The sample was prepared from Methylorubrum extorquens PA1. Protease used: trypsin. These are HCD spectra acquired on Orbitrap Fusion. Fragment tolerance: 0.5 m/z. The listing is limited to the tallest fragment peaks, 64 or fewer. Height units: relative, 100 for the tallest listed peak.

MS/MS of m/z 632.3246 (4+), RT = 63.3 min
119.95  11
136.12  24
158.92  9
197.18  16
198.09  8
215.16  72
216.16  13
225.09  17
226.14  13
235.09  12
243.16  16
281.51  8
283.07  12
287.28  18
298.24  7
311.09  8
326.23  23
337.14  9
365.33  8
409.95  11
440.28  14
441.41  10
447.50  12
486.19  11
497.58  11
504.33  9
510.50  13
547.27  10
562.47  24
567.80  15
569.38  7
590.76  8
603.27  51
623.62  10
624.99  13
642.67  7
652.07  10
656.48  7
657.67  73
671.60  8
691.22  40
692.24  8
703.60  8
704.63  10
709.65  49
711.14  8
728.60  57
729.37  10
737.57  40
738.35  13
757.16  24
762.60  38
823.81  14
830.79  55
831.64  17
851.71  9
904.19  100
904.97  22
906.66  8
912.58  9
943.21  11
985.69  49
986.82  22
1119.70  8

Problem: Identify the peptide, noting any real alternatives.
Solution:
1. ELTGGVYFGEPKEITTLEDGSKR, probability 0.99

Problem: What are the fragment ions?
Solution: 562.47 y5 | 691.22 y6 | 1119.70 y10 | 624.99 y11 2+ | 737.57 y13 2+ | 830.79 y15 2+ | 904.19 y16 2+ | 603.27 y16 3+ | 985.69 y17 2+ | 657.67 y17 3+ | 709.65 y19 3+ | 243.16 b2 | 704.63 b13 2+ | 225.09 b2-H2O | 326.23 b3-H2O | 215.16 a2 | 728.60 y20 3+ or y13-H2O 2+ | 119.95 immonium F | 136.12 immonium Y | 692.24 y6 M+1